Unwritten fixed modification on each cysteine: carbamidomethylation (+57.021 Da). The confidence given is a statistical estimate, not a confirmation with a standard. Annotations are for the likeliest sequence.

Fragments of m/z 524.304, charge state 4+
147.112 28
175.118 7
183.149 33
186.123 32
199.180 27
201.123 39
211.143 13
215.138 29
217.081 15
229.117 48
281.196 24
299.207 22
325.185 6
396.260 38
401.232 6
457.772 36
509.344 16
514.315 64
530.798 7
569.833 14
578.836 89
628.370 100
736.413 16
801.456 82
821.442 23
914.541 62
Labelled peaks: y1 +K (147.11), y7 (801.46), y7 2+ (401.23), y8 +L (914.54), y8 2+ (457.77), y9 2+ +I (514.32), y10 2+ +E (578.84), y11 2+ +V (628.37), y13 2+ +SE (736.41), b2 +GK (186.12), b3 +L (299.21), b4 +P (396.26), b5 +I (509.34), y10-H2O 2+ (569.83), b3-H2O (281.20), internal LP-CO (183.15), internal EV-CO (201.12), internal LP (211.14), internal SE (217.08), internal EV (229.12), internal PIN (325.19)
Match: GKLPINSEVEILGIREAQK - moderate or GKLPLNSEVEILGIREAQK - very low
The I/L forms fit the peaks equally well.

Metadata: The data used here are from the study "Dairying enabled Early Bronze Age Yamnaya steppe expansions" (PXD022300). Experimental condition: organism: Homo sapiens; material: dental calculus (ancient). The enzyme used for digestion was trypsin. Analysis was carried out on Q Exactive HF.